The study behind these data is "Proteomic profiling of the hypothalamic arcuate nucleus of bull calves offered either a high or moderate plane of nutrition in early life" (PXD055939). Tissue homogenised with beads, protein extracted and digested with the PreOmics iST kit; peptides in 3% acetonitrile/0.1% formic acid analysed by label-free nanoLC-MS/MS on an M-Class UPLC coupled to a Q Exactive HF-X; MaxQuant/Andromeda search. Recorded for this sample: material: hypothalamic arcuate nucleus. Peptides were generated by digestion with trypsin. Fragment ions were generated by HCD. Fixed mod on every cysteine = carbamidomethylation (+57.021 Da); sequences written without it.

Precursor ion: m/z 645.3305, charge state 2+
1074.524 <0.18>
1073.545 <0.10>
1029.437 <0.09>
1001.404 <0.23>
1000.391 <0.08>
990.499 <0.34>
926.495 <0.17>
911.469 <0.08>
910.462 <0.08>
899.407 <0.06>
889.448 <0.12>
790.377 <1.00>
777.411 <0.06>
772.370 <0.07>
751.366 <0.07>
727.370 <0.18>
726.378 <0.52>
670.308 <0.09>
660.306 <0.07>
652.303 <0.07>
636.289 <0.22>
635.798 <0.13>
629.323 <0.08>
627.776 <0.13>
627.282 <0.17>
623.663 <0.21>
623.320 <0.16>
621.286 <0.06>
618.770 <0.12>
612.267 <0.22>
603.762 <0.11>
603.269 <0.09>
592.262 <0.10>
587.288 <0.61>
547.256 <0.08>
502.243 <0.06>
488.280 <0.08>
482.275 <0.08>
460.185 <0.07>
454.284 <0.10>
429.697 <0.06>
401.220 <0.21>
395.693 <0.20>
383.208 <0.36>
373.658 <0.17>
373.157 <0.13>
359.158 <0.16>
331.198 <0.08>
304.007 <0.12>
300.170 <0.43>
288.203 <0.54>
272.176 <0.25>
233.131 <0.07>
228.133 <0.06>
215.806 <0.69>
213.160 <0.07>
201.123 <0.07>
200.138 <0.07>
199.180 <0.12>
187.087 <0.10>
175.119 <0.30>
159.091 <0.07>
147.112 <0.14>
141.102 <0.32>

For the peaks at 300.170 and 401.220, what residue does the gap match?
The gap equals 101.050 and corresponds to threonine (T), which has a residue mass of 101.048.

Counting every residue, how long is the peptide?
Residue count: 11.

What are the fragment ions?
{"147.112": "y(1)", "159.091": "immonium W", "272.176": "a(2)", "300.170": "b(2)", "331.198": "y(3)", "383.208": "b(3)-H2O", "395.693": "y(7) 2+", "401.220": "b(3)", "460.185": "internal PTNM(+15.99)", "482.275": "b(4)-H2O", "629.323": "y(6)-CH4SO", "726.378": "y(7)-CH4SO", "772.370": "y(7)-H2O", "790.377": "y(7)", "889.448": "y(8)", "926.495": "y(9)-CH4SO", "990.499": "y(9)"}

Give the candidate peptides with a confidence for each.
1) LWTVPTNM(+15.99)PSK: 0.99

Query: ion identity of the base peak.
The ion y(7) gives the peak at m/z 790.377; it corresponds to the last 7 residues (PTNMPSK), charge 1+.

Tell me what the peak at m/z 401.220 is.
The peak at m/z 401.220 is the ion b(3), which here means the first 3 residues (LWT), charge 1+.